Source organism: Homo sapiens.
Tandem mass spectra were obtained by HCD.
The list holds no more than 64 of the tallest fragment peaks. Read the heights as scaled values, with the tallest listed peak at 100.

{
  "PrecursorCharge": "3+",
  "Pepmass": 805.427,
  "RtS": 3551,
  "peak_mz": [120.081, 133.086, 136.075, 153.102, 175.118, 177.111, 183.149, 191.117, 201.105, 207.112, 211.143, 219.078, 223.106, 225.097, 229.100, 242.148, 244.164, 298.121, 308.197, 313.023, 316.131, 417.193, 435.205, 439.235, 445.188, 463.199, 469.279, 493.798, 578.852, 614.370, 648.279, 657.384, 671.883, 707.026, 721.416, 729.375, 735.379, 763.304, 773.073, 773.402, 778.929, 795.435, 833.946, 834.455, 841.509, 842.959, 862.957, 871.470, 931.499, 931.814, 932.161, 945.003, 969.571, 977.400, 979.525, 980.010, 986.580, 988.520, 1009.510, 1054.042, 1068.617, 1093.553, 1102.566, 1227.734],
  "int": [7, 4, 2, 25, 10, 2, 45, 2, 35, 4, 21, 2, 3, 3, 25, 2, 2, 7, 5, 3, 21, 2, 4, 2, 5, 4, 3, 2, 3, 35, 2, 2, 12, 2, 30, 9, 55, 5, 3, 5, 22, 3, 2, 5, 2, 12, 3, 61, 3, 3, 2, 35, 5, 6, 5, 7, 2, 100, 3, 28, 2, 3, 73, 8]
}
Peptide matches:
- PLPMSFGQDVDAAVGAALVMLRR 99%
Modifications: none; Elemental formula: C106H176N30O30S2; Cleavages seen: 14 of 22; Precursor neutral mass: 2413.259 Da
Peak assignments: y1 (175.12), y9++ (493.80), y11++ (578.85), y12 (1227.73), y12++ (614.37), y13++ (671.88), y14++ (721.42), y15++ (778.93), y16++ (842.96), y17++ (871.47), y18++ (945.00), y19++ (988.52), y20++ (1054.04), y21++ (1102.57), y21+++ (735.38), y22+++ (773.07), b2 (211.14), b3 (308.20), b4 (439.24), y5-NH3 (657.38), y7-NH3 (841.51), y9-NH3 (969.57), y17-NH3++ (862.96), y19-NH3++ (980.01), y21-H2O++ (1093.55), a2 (183.15), internal PM-CO (201.11), internal MS (219.08), internal PM (229.10), internal AAV (242.15), internal PMS-H2O (298.12), internal PMS (316.13), internal PMSF (463.20), internal PMSFGQ (648.28), imm. F (120.08), y22+++ M+1 (773.40)